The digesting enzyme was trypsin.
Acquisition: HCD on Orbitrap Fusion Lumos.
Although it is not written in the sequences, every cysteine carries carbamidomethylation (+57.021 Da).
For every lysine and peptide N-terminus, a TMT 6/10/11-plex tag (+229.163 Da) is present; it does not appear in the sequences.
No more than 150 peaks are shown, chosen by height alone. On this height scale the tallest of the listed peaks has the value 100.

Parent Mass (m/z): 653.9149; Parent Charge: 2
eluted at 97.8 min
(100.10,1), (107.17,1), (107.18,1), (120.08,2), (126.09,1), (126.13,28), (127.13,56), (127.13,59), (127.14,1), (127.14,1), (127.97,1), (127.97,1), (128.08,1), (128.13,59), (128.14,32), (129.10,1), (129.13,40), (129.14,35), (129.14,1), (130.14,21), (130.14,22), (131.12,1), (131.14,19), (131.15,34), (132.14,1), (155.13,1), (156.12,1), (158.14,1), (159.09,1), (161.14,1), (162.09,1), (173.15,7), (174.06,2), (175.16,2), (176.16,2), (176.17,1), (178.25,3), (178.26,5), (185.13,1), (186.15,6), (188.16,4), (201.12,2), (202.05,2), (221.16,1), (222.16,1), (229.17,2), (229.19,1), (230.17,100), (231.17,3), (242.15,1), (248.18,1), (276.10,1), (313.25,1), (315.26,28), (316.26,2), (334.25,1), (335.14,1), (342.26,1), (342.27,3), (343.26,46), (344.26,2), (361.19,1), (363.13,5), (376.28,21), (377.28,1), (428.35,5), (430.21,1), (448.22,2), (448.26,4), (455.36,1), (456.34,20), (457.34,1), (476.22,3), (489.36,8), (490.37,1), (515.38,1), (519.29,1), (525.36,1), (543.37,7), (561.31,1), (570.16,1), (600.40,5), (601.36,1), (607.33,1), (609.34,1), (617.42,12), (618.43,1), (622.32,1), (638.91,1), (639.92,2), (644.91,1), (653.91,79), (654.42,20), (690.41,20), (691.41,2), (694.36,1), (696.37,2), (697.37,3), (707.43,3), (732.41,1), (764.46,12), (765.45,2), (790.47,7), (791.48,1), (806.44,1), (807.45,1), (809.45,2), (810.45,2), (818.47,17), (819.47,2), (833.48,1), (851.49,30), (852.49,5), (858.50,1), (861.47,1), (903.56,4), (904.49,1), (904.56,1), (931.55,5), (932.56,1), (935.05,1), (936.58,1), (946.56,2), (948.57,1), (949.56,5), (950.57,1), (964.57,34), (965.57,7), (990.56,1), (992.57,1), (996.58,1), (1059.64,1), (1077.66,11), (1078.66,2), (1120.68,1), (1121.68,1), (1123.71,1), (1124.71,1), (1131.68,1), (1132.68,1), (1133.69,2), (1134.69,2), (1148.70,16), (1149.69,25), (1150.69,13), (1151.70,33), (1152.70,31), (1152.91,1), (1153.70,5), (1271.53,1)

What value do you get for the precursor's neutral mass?
A neutral mass of 1305.815 Da follows from (m/z − 1.00728) × 2.

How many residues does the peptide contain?
Residue count: 7.

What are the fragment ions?
126.13	reporter ion
127.13	reporter ion
127.13	reporter ion
127.14	reporter ion
127.14	reporter ion
128.13	reporter ion
128.14	reporter ion
129.13	reporter ion
129.14	reporter ion
129.14	reporter ion
130.14	reporter ion
130.14	reporter ion
131.14	reporter ion
131.15	reporter ion
132.14	reporter ion+i
159.09	Imm-W
201.12	internal-IS
230.17	whole tag
231.17	whole tag+i
276.10	internal-GW(+31.99)
315.26	a(1)
316.26	a(1)+i
343.26	b(1)
344.26	b(1)+i
363.13	internal-SGW(+31.99)
376.28	y(1)
377.28	y(1)+i
428.35	a(2)
456.34	b(2)
457.34	b(2)+i
476.22	internal-ISGW(+31.99)
489.36	y(2)
490.37	y(2)+i
515.38	a(3)
525.36	b(3)-18
543.37	b(3)
600.40	b(4)
644.91	precursor-18^2
653.91	precursor^2
654.42	precursor^2+i
690.41	y(3)-17
691.41	y(3)-17+i
707.43	y(3)
764.46	y(4)
765.45	y(4)+i
790.47	a(5)
791.48	a(5)+i
818.47	b(5)
819.47	b(5)+i
833.48	y(5)-18
851.49	y(5)
852.49	y(5)+i
903.56	a(6)
904.56	a(6)+i
931.55	b(6)
932.56	b(6)+i
946.56	y(6)-18
964.57	y(6)
965.57	y(6)+i

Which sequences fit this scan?
1. IISGW(+31.99)LK, probability 90%

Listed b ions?
b1, b2, b3, b4, b5 and b6.

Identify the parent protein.
FAD linked oxidase domain protein (Dhaf_4383, B8FVI6), residues 300 to 306.

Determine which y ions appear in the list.
y1, y2, y3, y4, y5 and y6.